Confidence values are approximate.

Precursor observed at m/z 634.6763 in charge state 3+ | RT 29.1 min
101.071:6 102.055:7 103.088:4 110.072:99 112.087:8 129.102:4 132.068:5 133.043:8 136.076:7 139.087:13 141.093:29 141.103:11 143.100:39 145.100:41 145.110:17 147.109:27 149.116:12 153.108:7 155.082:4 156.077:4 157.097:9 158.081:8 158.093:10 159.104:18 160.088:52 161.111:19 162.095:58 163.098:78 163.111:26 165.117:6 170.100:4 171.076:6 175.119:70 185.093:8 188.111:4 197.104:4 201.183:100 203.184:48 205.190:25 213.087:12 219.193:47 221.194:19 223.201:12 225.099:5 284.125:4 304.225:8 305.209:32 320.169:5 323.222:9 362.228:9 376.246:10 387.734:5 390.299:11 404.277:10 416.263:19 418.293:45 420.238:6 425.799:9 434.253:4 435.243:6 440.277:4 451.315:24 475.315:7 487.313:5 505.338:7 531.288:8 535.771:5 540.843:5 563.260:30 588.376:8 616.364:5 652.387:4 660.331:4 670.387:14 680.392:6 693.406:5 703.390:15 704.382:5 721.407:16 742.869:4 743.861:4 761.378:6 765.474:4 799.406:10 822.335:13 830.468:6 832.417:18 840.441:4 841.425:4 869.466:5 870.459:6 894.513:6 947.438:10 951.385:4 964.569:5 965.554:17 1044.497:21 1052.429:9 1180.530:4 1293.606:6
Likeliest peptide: [iTRAQ8plex]-LK[iTRAQ8plex]TEGSDLC[Carbamidomethyl]DR 0.90
Mods: an iTRAQ 8-plex tag on the N-terminus, an iTRAQ 8-plex tag on K2 and carbamidomethylation on C9
Theoretical neutral mass: 1901.0138 Da
Precursor mass error: -3.5 ppm
Share of listed intensity explained: 16%
Backbone bonds with an ion: 6 of 10
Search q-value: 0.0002
Species: Homo sapiens
Order taken from the database: G5-D7, L8-D10
Peak labels: 102.06 [imm E], 112.09 [imm R-NH3], 133.04 [imm C(cam)], 158.09 [y1-NH3], 175.12 [y1], 390.30 [a1], 418.29 [b1], 425.80 [b2 2+], 540.84 [b4 2+], 563.26 [y4], 670.39 [b7 2+], 742.87 [y10 2+], 822.34 [y7], 951.39 [y8], 1052.43 [y9]

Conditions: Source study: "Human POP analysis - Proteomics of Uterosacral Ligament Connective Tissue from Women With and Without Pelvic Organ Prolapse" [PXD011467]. In terms of species, the sample is from Homo sapiens. Sample conditions: material: uterosacral ligament connective tissue. Proteolytic enzyme: trypsin. The mass spectrometer was Q Exactive.